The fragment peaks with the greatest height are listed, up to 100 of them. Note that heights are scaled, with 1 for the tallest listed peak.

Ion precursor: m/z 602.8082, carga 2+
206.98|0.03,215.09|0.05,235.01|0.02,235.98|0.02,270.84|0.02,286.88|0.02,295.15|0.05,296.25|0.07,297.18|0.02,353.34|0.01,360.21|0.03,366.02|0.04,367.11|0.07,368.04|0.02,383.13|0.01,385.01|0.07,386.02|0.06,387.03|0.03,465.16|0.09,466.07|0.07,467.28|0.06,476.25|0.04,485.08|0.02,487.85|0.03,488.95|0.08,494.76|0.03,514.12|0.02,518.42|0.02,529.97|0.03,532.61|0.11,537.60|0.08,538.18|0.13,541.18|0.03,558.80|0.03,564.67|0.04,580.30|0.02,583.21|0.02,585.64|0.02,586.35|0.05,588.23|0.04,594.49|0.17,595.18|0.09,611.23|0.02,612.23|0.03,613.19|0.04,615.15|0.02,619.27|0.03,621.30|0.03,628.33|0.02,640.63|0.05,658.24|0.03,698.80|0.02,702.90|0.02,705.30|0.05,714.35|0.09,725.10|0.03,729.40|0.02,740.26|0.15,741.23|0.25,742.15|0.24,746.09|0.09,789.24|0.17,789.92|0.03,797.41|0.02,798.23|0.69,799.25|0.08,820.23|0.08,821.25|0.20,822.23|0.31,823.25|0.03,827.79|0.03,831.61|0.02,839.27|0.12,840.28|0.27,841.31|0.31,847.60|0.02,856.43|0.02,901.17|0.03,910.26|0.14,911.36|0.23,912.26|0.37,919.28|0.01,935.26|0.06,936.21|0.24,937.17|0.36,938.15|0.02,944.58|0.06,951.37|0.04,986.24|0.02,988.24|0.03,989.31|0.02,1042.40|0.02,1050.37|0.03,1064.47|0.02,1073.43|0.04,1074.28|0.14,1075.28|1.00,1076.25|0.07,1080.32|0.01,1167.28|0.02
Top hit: GVIDPEEVAYL
Confidence: probable, 90%
Also possible: none in contention
Elemental formula: C55H85N11O19 | Matched intensity: 14% | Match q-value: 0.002 | Precursor neutral mass: 1203.602 Da | Cleavage: one end was not made by the enzyme | Residues whose order the peaks leave open: G1-I3, P5-E7
Peaks accounted for: 821.25 (b8-H2O); 740.26 (b7); 910.26 (b9); 839.27 (b8); 465.16 (y4); 820.23 (y7); 367.11 (b4-H2O); 385.01 (b4); 935.26 (y8); 295.15 (y2); 705.30 (y6-H2O); 1073.43 (b10); 366.02 (y3); 583.21 (a6); 368.04 (b4-H2O M+1)

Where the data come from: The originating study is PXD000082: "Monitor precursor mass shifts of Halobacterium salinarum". Species in the dataset: Halobacterium salinarum and Homo sapiens. Recorded for this sample: strain: NRC-1; material: gas vesicle-depleted cell lysate; medium: complex Halobacterium medium with trace metals (CM+). Digestion: trypsin. Spectra were recorded on LTQ Orbitrap using CID fragmentation. Low-resolution MS/MS; allow 0.5 m/z on fragment masses.